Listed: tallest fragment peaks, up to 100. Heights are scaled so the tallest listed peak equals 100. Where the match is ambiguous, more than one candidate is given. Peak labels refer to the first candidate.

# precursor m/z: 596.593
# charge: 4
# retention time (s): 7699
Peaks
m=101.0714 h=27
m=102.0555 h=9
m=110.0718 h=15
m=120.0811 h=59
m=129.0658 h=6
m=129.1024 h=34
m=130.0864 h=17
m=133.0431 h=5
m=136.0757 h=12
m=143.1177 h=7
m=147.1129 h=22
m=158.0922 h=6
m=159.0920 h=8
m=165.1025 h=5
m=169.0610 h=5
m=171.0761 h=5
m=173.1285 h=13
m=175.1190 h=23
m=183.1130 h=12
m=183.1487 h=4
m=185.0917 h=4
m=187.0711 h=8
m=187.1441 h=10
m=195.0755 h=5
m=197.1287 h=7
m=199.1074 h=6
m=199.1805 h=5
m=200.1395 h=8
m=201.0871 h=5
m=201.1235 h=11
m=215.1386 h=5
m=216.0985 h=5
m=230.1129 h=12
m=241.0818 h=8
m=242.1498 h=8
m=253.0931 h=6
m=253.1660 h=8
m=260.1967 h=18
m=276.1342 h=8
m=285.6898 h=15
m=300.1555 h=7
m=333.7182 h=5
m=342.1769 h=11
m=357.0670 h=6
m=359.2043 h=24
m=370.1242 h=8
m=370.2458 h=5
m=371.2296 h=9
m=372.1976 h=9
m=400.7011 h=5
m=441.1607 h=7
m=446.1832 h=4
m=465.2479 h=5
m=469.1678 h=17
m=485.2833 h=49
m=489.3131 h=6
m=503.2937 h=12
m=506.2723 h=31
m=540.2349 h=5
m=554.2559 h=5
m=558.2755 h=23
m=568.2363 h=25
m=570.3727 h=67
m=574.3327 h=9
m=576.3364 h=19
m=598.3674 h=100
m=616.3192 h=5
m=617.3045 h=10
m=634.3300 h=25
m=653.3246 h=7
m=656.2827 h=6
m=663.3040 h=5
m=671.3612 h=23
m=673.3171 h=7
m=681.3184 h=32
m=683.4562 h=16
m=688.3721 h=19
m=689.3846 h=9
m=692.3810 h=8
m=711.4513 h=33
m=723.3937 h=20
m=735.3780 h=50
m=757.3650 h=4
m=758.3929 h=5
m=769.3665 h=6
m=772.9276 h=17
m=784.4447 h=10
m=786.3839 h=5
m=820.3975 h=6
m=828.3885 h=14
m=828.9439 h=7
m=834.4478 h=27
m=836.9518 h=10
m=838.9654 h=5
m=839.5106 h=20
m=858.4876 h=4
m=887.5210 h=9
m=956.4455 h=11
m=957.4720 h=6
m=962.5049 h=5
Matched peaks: y1 (147.11); y2 (260.20); y5 (576.34); y8 (887.52); y12^2 (723.39); y13^2 (772.93); y14^2 (836.95); b4 (485.28); b5 (598.37); b6 (711.45); b7 (839.51); b11^2 (692.38); y1-18 (129.10); y1-17 (130.09); y3-18 (370.25); y3-17 (371.23); b2-17 (253.17); b14-18^2 (838.97); a5 (570.37); a6 (683.46); internal RTN (372.20); internal C[Carbamidomethyl]ER (446.18); Q immonium (101.07); E immonium (102.06); C(cam) immonium (133.04)
Rank 1: IRTNLLQVC[Carbamidomethyl]ERIPTISTQLK
Confidence: 99%
Chemical formula: C103H183N31O31S
Monoisotopic mass: 2382.3417 Da
Matched intensity: 39%
Observed mass: 2382.343 Da

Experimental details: Species: Homo sapiens. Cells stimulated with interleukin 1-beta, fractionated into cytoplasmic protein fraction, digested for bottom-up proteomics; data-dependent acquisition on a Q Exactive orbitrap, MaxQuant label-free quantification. Sample details: material: primary fibroblasts; treatment: interleukin 1-beta; extract: cytoplasmic fraction; method: Q Exactive, data-dependent, label-free. Peptides were produced with trypsin as the protease. Precursors were fragmented using HCD.